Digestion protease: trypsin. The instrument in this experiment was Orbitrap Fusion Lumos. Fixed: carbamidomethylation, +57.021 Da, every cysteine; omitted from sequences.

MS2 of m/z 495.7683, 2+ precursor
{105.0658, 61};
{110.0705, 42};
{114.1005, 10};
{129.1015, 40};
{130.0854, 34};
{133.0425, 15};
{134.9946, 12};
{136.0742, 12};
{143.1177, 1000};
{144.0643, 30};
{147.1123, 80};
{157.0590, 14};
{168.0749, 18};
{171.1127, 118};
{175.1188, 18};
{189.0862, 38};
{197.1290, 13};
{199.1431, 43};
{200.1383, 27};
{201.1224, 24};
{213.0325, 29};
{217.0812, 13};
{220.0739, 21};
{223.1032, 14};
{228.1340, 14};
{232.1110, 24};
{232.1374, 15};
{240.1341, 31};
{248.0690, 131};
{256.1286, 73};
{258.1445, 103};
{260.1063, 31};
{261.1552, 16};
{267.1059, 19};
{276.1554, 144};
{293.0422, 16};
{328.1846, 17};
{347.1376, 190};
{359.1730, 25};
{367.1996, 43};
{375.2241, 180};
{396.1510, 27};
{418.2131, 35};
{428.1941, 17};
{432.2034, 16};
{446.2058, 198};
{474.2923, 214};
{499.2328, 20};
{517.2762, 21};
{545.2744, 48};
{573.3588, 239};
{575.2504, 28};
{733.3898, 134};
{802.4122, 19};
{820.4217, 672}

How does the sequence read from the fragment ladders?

From precursor m/z 495.7683 and charge 2+, the neutral mass comes to 989.522 Da.

y ladder from the C-terminus, baseline water + proton = 19.018:
y1 147.1123: +128.0945 = K
y2 276.1554: +129.0431 = E
y3 375.2241: +99.0687 = V
y4 474.2923: +99.0682 = V
y5 573.3588: +99.0665 = V
y6 733.3898: +160.0310 = C(+57.02)
y7 820.4217: +87.0319 = S
Mass difference, last y ion to MH+: 170.11 = a gap, perhaps A + V, or G + L/I

Series: b; read from: N-terminus; start: a proton (1.007):
b2 171.1127: +170.1054 = a gap, perhaps A + V, or G + L/I
b3 258.1445: +87.0318 = S

That gives <170.1054>SCVVVEK; these steps do not settle the rest.

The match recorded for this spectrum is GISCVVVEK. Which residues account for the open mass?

170.1054 Da is GI, whose residues add up to 170.106.
Its calculated mass is 989.522 Da, and the precursor gives 989.522.

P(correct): 99%
Fragment matches: {"y1": 147.1123, "y2": 276.1554, "y3": 375.2241, "y4": 474.2923, "y5": 573.3588, "y6": 733.3898, "y6 2+": 367.1996, "y7": 820.4217, "b2": 171.1127, "b3": 258.1445, "y1-H2O": 129.1015, "y1-NH3": 130.0854, "y7-H2O": 802.4122, "b3-H2O": 240.1341, "b5-H2O": 499.2328, "a2": 143.1177, "internal VV": 199.1431, "internal IS": 201.1224, "internal SC-CO": 220.0739, "internal CV-CO": 232.1110, "internal SC": 248.0690, "internal CV": 260.1063, "internal VVE": 328.1846, "internal SCV": 347.1376, "internal CVV": 359.1730, "internal SCVV": 446.2058, "C(cam) immonium": 133.0425}